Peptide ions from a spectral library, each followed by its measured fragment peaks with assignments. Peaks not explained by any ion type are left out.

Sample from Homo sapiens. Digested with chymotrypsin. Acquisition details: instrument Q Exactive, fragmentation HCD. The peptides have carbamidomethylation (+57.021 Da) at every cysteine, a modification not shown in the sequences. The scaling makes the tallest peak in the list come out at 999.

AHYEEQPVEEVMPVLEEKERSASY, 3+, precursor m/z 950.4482
136.075  41 <imm. Y>
169.133  112 <internal PV-CO>
181.108  112 <a2+>
197.128  100 <internal PV>
209.103  906 <b2+>
259.092  109 <internal EE>
326.171  104 <internal PVE>
358.160  51 <internal VEE>
372.166  321 <b3+>
428.185  49 <b7++>
455.213  196 <internal PVEE>
477.719  63 <b8++>
501.208  136 <b4+>
542.241  166 <b9++>
554.284  106 <internal PVEEV>
583.282  92 <y5+>
606.299  97 <y10++>
606.760  244 <b10++>
630.252  193 <b5+>
656.293  87 <b11++>
685.321  73 <internal PVEEVM>
704.359  423 <y12++>
712.323  105 <y6+>
721.812  40 <b12++>
740.296  38 <b6-H2O+>
758.309  569 <b6+>
769.882  133 <y13++>
819.408  46 <y14++>
840.417  92 <y7+>
926.769  78 <y23+++>
944.453  61 <precursor-H2O+++>
944.770  62 <precursor-NH3+++>
948.456  48 <y16++>
954.430  169 <b8+>
969.463  114 <y8+>
1046.518  448 <y18++>
1083.472  100 <b9+>
1098.505  213 <y9+>
1101.542  76 <y19-H2O++>
1102.035  145 <y19-NH3++>
1110.542  55 <y19++>
1175.074  63 <y20++>
1211.590  219 <y10+>
1212.523  348 <b10+>
1230.571  38 <y21-H2O++>
1239.597  119 <y21++>
1310.653  91 <y11+>
1311.589  244 <b11+>
1321.127  331 <y22++>
1407.711  999 <y12+>
1442.627  202 <b12+>
1538.751  268 <y13+>
1637.812  69 <y14+>
1766.860  53 <y15+>
2092.045  42 <y18+>
ID confidence: almost certain, 99%

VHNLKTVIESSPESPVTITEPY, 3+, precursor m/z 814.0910
136.076  30 <imm. Y>
169.133  27 <internal PV-CO>
173.128  24 <internal TV-CO>
182.081  97 <y1+>
187.144  35 <internal TI-CO>
197.128  34 <internal PV>
201.123  23 <internal TV>
215.139  22 <internal TI>
237.135  64 <b2+>
279.134  999 <y2+>
280.166  64 <internal PVT-H2O>
298.176  92 <internal PVT>
314.133  61 <internal SPE>
351.177  26 <b3+>
464.262  32 <b4+>
510.257  32 <internal PESPV>
717.885  27 <b13++>
752.394  59 <b14-H2O++>
761.399  94 <b14++>
792.473  32 <b7+>
809.924  23 <b15++>
859.460  60 <b16++>
900.979  83 <b17-H2O++>
905.562  47 <b8+>
909.979  49 <b17++>
957.523  27 <b18-H2O++>
1008.051  35 <b19-H2O++>
1008.532  25 <b19-NH3++>
1034.602  44 <b9+>
1190.658  38 <b11-H2O+>
1208.661  77 <b11+>
1434.752  31 <b13+>
1521.792  50 <b14+>
ID confidence: almost certain, 99%

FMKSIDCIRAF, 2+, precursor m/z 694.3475
120.081  202 <imm. F>
166.086  59 <y1+>
251.121  374 <a2+>
260.142  103 <internal MK>
279.115  60 <b2+>
393.225  67 <y3+>
407.209  36 <b3+>
476.233  42 <b4-H2O+>
494.242  128 <b4+>
506.304  30 <y4+>
546.283  33 <y9-H2O++>
546.782  52 <y9-NH3++>
555.292  530 <y9++>
576.283  37 <b9++>
589.313  28 <b5-H2O+>
611.804  28 <b10++>
620.811  130 <y10++>
666.337  251 <y5+>
685.344  30 <precursor-H2O++>
722.353  37 <b6+>
781.365  355 <y6+>
894.450  298 <y7+>
963.468  52 <y8-H2O+>
964.457  26 <y8-NH3+>
981.481  999 <y8+>
1109.575  405 <y9+>
ID confidence: almost certain, 99%

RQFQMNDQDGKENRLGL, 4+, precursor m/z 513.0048
120.081  822 <imm. F>
132.102  171 <y1+>
186.124  98 <internal GK>
189.123  109 <y2+>
280.650  116 <b4++>
285.167  596 <b2+>
404.240  215 <a3+>
432.235  641 <b3+>
443.759  197 <y8++>
501.273  245 <y9++>
532.300  167 <a4+>
556.297  148 <y10-H2O++>
556.789  367 <y10-NH3++>
560.294  999 <b4+>
565.302  187 <y10++>
572.353  245 <y5+>
622.814  378 <y11++>
671.321  330 <y12-NH3++>
679.836  509 <y12++>
691.331  167 <b5+>
701.394  464 <y6+>
736.844  181 <y13-NH3++>
737.345  181 <y13-NH3++ M+1>
745.356  300 <y13++>
886.511  253 <y8+>
1001.539  205 <y9+>
ID confidence: almost certain, 99%

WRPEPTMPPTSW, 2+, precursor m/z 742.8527
159.092  115 <imm. W>
195.113  29 <internal PP>
199.108  40 <internal PT>
205.097  178 <y1+>
227.101  29 <internal PE>
274.119  39 <y2-H2O+>
278.150  65 <internal PPT-H2O>
286.140  20 <internal PTS>
292.129  248 <y2+>
296.160  92 <internal PPT>
326.161  106 <b2-NH3+>
343.188  132 <b2+>
383.192  64 <internal PPTS>
440.709  23 <b7-H2O++>
490.231  101 <y4+>
498.241  54 <b8++>
541.285  21 <a4+>
569.277  192 <b4+>
587.282  999 <y5+>
631.803  25 <b11-H2O++>
718.323  20 <y6+>
749.375  35 <b6-H2O+>
767.384  110 <b6+>
870.429  399 <a7+>
880.408  48 <b7-H2O+>
898.423  813 <b7+>
916.425  24 <y8+>
995.479  39 <b8+>
1165.585  52 <a10+>
1175.565  42 <b10-H2O+>
1193.576  96 <b10+>
1252.607  29 <a11+>
1262.602  53 <b11-H2O+>
1280.608  44 <b11+>
ID confidence: almost certain, 99%